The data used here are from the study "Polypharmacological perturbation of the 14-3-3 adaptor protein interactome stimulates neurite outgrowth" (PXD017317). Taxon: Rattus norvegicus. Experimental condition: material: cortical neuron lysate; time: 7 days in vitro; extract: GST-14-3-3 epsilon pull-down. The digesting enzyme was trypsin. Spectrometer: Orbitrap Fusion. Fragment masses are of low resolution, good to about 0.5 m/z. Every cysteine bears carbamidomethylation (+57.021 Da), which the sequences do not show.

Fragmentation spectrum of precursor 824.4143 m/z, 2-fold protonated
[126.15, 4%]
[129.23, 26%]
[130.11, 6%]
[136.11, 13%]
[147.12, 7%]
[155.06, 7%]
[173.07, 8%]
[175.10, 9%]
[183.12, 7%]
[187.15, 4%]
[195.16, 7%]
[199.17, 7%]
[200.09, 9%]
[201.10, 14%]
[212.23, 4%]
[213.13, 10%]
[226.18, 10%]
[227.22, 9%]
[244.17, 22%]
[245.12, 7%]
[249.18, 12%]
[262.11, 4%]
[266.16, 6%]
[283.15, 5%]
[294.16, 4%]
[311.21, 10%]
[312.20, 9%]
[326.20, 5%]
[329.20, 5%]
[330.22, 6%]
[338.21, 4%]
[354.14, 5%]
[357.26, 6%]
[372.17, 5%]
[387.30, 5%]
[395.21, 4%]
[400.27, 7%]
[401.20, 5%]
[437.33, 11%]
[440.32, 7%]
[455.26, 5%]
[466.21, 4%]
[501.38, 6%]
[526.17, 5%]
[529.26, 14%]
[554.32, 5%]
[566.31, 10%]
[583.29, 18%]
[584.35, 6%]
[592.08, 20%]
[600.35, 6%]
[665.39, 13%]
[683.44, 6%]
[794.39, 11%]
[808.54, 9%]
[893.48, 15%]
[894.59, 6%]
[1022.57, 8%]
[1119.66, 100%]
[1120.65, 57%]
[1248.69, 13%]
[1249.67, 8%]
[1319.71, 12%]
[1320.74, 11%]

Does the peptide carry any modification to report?
The answer is no.

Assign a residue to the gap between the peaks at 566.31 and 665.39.
That is a gap of 99.08, so it matches valine (V) (residue mass 99.07).

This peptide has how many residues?
Residues: 14.

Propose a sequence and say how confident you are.
KAEAEPEVEVEVYR (99%)

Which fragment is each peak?
ion	m/z
imm. Y	136.11
y(1)	175.10
b(2)-17	183.12
b(2)	200.09
b(3)-18	311.21
b(3)	329.20
y(2)	338.21
a(4)	372.17
b(4)	400.27
y(3)	437.33
a(5)	501.38
b(5)	529.26
y(4)	566.31
y(5)	665.39
y(6)	794.39
y(7)	893.48
y(7) M+1	894.59
y(8)	1022.57
y(9)	1119.66
y(9) M+1	1120.65
y(10)	1248.69
y(10) M+1	1249.67
y(11)	1319.71
y(11) M+1	1320.74

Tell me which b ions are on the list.
b2, b3, b4 and b5.